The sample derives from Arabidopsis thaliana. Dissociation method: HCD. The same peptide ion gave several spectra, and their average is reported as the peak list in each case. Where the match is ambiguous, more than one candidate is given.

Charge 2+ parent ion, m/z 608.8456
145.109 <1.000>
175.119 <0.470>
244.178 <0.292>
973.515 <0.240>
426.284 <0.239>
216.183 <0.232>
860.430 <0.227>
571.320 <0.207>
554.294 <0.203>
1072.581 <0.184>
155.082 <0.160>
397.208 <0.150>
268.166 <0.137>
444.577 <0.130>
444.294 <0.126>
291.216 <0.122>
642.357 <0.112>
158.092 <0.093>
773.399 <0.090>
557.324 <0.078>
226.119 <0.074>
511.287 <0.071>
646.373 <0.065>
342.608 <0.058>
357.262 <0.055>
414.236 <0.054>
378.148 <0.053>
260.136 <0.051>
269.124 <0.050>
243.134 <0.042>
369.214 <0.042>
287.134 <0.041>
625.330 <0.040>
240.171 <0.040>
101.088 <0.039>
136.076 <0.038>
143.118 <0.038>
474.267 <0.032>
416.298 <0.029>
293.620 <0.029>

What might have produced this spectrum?
[iTRAQ4plex]-VLSMAPGLER, 0.99

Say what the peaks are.
175.12 is y1; 474.27 is y4; 571.32 is y5; 642.36 is y6; 773.40 is y7; 860.43 is y8; 973.52 is y9; 244.18 is b1; 357.26 is b2; 444.29 is b3; 646.37 is b5; 158.09 is y1-NH3; 287.13 is y2-NH3; 554.29 is y5-NH3; 625.33 is y6-NH3; 426.28 is b3-H2O; 557.32 is b4-H2O; 216.18 is a1; 416.30 is a3; 155.08 is internal PG; 226.12 is internal APG; 243.13 is internal LE; 268.17 is internal PGL; 397.21 is internal PGLE; 145.11 is tag ion

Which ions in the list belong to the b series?
b1, b2, b3 and b5.

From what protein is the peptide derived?
ATP sulfurylase 1, chloroplastic (APS1, Q9LIK9), residues 373 to 382 (shared; other genes: 2).

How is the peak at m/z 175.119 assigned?
Ion y1 is the peak at m/z 175.119: the last residue (R), charge 1+.